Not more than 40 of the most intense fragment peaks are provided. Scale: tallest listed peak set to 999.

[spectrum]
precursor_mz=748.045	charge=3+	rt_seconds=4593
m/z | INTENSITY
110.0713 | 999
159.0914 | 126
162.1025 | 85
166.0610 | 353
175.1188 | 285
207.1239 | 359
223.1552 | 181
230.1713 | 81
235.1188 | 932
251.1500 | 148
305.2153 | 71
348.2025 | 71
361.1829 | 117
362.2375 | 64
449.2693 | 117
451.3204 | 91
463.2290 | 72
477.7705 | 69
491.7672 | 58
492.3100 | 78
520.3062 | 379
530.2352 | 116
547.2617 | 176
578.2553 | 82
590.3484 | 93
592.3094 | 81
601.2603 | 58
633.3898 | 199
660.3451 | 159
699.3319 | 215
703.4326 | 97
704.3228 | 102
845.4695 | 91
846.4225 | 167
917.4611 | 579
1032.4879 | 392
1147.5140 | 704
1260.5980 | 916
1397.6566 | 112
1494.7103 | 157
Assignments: 175.1188 y1 | 361.1829 y3 | 547.2617 y4 | 660.3451 y5 | 846.4225 y6 | 917.4611 y7 | 1032.4879 y8 | 1147.5140 y9 | 1260.5980 y10 | 1397.6566 y11 | 699.3319 y11 2+ | 1494.7103 y12 | 362.2375 b1 | 449.2693 b2 | 520.3062 b3 | 633.3898 b4 | 845.4695 b6 | 491.7672 b7 2+ | 530.2352 y4-NH3 | 492.3100 a3 | 207.1239 internal-PH-CO | 223.1552 internal-HL-CO | 235.1188 internal-PH | 251.1500 internal-HL | 348.2025 internal-PHL | 463.2290 internal-IDPH | 578.2553 internal-PHLDD | 110.0713 Imm-H | 159.0914 Imm-W | 305.2153 tag ion
Leading candidate: (+304.21)-GSAIDPHLDDAWLWGER (0.99)
Modified residues: a TMTpro tag on the N-terminus
Explained intensity: 88%
Bond coverage: 15 of 16
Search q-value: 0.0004
Organism: Homo sapiens
Measured neutral mass: 2241.113 Da
Order taken from the database: G15-E16

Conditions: Sample from Homo sapiens. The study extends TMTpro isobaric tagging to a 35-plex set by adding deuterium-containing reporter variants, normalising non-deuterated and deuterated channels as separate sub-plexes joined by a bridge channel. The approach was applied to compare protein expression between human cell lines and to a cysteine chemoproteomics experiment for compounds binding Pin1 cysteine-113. Experimental condition: material: cells. Enzyme used for proteolysis: trypsin. Fragmentation was carried out by HCD.